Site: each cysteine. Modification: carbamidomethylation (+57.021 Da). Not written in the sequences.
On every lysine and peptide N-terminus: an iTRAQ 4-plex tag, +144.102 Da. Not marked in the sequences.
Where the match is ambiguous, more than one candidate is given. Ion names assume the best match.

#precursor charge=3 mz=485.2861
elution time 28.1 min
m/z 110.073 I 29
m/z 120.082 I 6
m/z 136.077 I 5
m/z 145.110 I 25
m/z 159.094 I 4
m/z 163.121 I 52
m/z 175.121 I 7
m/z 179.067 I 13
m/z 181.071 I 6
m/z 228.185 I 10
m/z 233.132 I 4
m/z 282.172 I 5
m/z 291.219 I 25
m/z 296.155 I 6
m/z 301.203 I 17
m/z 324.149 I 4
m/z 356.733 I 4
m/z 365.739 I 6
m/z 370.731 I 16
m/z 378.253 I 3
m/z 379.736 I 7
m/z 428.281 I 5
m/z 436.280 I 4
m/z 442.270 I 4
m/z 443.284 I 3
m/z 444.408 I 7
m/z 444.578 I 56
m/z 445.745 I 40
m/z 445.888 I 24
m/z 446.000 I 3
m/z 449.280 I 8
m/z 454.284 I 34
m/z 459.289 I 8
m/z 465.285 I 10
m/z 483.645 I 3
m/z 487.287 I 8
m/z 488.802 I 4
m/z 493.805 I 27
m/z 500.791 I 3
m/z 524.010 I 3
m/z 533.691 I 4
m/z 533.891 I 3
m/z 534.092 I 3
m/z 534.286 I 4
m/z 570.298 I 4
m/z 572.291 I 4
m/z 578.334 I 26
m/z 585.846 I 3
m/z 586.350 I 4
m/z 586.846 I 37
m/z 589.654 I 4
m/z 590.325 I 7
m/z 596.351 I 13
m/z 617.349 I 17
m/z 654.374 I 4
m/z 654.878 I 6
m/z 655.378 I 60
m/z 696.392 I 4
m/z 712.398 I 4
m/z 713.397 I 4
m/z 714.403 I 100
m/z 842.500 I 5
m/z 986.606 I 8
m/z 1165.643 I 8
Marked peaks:
ion	m/z
immonium H	110.073
immonium Y	136.077
whole tag	145.110
immonium W	159.094
b_1	282.172
y_1	291.219
b_3(2+)	370.731
y_2	454.284
y_5(2+)	493.805
b_5(2+)	500.791
y_6-NH3(2+)	578.334
y_6(2+)	586.846
y_3	617.349
y_4-H2O	696.392
y_4	714.403
y_5	986.606
Possible identities:
#1 HWKPYYK [90%]
Mods: only the fixed ones; Precursor mass error: +8.3 ppm; Explained intensity: 43%; Bonds covered: 6 of 6; Organism: Homo sapiens; Residues the ladder does not order: none

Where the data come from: The specimen is from Homo sapiens. iTRAQ 4-plex labelled peptides from HCT116 clones, SCX fractionation, reversed-phase LC-MS/MS on LTQ Orbitrap Velos with HCD (and CID) fragmentation. Recorded for this sample: strain: HCT116; material: cells; health: colorectal cancer; itraq mix: metastatic clone (116, 117) vs non-metastatic parent clone (114, 115). Digestion enzyme: trypsin. Note that the instrument was LTQ Orbitrap Velos.